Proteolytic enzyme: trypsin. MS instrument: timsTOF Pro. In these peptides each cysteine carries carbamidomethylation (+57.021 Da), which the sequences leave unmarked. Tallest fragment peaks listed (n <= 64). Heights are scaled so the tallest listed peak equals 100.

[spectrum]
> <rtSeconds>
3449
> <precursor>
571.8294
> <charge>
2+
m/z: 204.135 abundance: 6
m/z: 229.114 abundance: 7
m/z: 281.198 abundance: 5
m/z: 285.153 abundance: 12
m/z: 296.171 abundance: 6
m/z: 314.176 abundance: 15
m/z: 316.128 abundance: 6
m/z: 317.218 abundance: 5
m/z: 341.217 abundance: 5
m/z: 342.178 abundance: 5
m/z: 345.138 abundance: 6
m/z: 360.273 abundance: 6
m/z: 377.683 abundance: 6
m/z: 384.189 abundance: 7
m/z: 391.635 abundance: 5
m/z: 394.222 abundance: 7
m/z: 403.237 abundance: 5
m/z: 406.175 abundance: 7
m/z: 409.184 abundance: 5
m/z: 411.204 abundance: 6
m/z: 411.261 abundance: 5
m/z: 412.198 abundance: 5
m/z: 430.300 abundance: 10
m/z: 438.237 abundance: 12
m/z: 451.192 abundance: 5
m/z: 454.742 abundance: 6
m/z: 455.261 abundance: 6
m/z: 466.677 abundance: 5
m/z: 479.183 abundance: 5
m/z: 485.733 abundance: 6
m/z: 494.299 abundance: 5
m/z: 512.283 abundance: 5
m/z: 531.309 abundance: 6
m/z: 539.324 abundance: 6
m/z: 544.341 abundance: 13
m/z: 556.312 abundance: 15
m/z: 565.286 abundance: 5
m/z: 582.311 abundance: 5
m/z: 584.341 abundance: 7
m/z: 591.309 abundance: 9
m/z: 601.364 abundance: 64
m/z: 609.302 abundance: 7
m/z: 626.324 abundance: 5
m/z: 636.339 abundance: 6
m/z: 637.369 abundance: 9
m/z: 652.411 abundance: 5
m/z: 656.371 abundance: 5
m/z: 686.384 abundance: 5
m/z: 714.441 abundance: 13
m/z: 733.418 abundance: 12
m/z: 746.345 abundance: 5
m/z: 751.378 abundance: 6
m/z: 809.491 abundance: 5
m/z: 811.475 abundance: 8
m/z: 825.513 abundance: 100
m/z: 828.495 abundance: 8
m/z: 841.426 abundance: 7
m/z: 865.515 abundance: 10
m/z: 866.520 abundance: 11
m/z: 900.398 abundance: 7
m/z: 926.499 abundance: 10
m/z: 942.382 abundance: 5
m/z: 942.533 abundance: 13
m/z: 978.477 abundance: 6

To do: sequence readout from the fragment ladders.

The precursor at m/z 571.8294, charge 2+, has a neutral mass of 1141.644 Da.

We read the y series from the C-terminus, starting from water plus a proton (19.018):
y2 204.135: +185.117 = a gap that could be G + K
y3 317.218: +113.083 = L/I
y4 430.300: +113.082 = L/I
y5 544.341: +114.041 = N
y6 601.364: +57.023 = G
y7 714.441: +113.077 = L/I
y8 828.495: +114.054 = N
y9 942.533: +114.038 = N
Interval from the last y ion to the full peptide (MH+): 200.12 = a gap that could be L/I + S, or T + V

Partial sequence: [200.12 Da]NNLGNLL[185.117 Da]. Mass does not tell L from I, so L stands for either.

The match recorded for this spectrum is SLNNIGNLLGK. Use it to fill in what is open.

- SL: calculated 200.116, observed 200.12
- GK: calculated 185.116, observed 185.117
Total: 1141.646 Da calculated, 1141.644 Da from the precursor.

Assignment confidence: 99%
Assigned peaks: y2 204.135, int NIG 285.153, y3 317.218, int NLL 341.217, int LNN 342.178, b4-H2O 411.204, y4 430.300, int LNNI 455.261, y5 544.341, y6-NH3 584.341, y6 601.364, y7 714.441, y8-NH3 811.475, y8 828.495, y9 942.533